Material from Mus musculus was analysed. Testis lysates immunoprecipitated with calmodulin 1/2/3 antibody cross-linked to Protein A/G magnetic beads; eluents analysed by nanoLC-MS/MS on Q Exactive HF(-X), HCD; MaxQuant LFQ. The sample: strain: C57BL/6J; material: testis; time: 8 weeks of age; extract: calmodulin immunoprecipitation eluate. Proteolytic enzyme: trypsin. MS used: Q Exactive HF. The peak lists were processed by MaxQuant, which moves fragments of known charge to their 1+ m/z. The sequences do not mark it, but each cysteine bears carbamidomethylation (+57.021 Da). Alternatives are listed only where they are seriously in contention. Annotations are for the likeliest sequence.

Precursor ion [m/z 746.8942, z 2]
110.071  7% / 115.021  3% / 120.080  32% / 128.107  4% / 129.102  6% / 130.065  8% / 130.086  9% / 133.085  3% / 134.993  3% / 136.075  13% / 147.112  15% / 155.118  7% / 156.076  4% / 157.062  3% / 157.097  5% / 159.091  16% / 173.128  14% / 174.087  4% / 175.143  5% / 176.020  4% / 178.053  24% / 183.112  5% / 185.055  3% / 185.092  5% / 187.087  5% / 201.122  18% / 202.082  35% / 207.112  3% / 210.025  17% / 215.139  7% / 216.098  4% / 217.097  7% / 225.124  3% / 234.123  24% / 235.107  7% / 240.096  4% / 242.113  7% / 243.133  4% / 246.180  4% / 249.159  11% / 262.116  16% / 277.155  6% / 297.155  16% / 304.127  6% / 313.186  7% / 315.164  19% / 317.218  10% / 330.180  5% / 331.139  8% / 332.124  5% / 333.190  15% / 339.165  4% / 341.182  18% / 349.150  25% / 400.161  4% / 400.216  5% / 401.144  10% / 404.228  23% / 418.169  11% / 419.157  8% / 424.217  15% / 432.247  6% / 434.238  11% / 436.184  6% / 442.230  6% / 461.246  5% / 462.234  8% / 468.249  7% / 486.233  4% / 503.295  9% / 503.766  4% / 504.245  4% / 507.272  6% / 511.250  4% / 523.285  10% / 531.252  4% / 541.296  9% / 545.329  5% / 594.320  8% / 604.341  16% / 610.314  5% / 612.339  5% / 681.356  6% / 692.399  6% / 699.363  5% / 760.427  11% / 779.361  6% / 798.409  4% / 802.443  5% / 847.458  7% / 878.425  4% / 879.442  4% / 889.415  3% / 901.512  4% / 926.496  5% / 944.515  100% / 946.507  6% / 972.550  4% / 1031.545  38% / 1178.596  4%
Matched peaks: Imm-F at 120.08 | y1-H2O at 129.10 | y1-NH3 at 130.09 | y1 at 147.11 | internal GV at 157.10 | Imm-W at 159.09 | a2 at 173.13 | internal SN-CO at 174.09 | b2-H2O at 183.11 | internal SP at 185.09 | b2 at 201.12 | internal SN at 202.08 | internal FS-CO at 207.11 | internal FS-H2O at 217.10 | internal NF-CO at 234.12 | internal FS at 235.11 | internal PSG at 242.11 | internal NF at 262.12 | b3-H2O at 297.16 | b3 at 315.16 | internal SNF-H2O at 331.14 | y2 at 333.19 | internal PSGV at 341.18 | internal SNF at 349.15 | y3 at 404.23 | a4 at 434.24 | internal PSGVT at 442.23 | b4 at 462.23 | y4 at 503.30 | y10-H2O++ at 507.27 | b5-H2O at 531.25 | internal PSGVTV at 541.30 | y5 at 604.34 | y7 at 760.43 | y8 at 847.46 | y9-H2O at 926.50 | y9 at 944.52 | y10 at 1031.55
Best hit: ISNFSPSGVTVAWK
How sure: secure, 99%
Other possibilities: none found
Error: +1.1 ppm; Intensity explained: 61%; Backbone bonds with an ion: 11 of 13; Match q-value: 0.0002; Specificity: one end was not made by the enzyme; Order not shown by the fragments: I1-S2, G8-V9